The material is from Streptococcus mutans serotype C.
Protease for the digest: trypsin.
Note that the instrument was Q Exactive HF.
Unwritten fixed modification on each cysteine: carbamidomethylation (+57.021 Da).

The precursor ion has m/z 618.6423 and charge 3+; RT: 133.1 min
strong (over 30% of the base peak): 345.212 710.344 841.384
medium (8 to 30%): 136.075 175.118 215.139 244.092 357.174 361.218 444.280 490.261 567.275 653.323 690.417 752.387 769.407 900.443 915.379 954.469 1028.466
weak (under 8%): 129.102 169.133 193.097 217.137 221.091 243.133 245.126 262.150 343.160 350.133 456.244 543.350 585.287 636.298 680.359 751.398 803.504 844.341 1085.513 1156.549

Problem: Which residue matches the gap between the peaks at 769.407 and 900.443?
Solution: The match is methionine (M): gap 131.036, residue mass 131.040.

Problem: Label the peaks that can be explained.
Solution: 175.12 [y1]; 262.15 [y2]; 361.22 [y3]; 490.26 [y4]; 653.32 [y5]; 710.34 [y6]; 841.38 [y7]; 954.47 [y8]; 1085.51 [y9]; 1156.55 [y10]; 243.13 [b2]; 456.24 [b4]; 585.29 [b5]; 769.41 [b7]; 900.44 [b8]; 245.13 [y2-NH3]; 636.30 [y5-NH3]; 567.28 [b5-H2O]; 680.36 [b6-H2O]; 751.40 [b7-H2O]; 752.39 [b7-NH3]; 215.14 [a2]; 193.10 [internal GY-CO]; 221.09 [internal GY]; 244.09 [internal NE]; 343.16 [internal VNE]; 350.13 [internal GYE]; 357.17 [internal NEI]; 136.08 [imm Y]

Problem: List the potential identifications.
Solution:
1. ELVNEIAMLMGYEVSR - 0.99

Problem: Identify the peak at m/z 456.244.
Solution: You are looking at b4 at m/z 456.244, which corresponds to the first 4 residues (ELVN), charge 1+.